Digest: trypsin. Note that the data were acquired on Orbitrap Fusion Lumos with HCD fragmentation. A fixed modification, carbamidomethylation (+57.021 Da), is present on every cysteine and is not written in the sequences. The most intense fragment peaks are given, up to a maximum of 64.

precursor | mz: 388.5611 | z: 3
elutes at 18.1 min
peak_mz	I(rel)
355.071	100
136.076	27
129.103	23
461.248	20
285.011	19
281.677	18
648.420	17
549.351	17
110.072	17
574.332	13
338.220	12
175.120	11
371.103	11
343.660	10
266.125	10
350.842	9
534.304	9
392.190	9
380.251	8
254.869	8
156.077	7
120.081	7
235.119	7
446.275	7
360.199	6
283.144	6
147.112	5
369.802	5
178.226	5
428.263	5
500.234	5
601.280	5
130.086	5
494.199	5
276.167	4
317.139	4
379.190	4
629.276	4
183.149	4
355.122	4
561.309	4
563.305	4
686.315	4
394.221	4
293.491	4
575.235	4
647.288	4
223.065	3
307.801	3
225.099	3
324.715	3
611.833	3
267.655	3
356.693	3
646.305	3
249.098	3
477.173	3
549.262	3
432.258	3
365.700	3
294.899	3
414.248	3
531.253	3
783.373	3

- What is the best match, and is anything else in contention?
  HQKPVLTGQR
Assignment confidence: 99%

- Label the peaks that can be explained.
  y1 +R = 175.120 | y3 +GQ = 360.199 | y4 +T = 461.248 | y5 +L = 574.332 | b2 +HQ = 266.125 | b3 +K = 394.221 | b2-NH3 = 249.098 | imm(H) = 110.072

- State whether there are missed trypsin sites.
  The peptide contains none.

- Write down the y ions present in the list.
  y1, y3, y4 and y5.

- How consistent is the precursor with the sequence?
  Since the calculated m/z is 388.5596, the error works out to +3.8 ppm.

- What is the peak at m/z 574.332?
  The m/z 574.332 peak is y5, meaning the last 5 residues (LTGQR), charge 1+.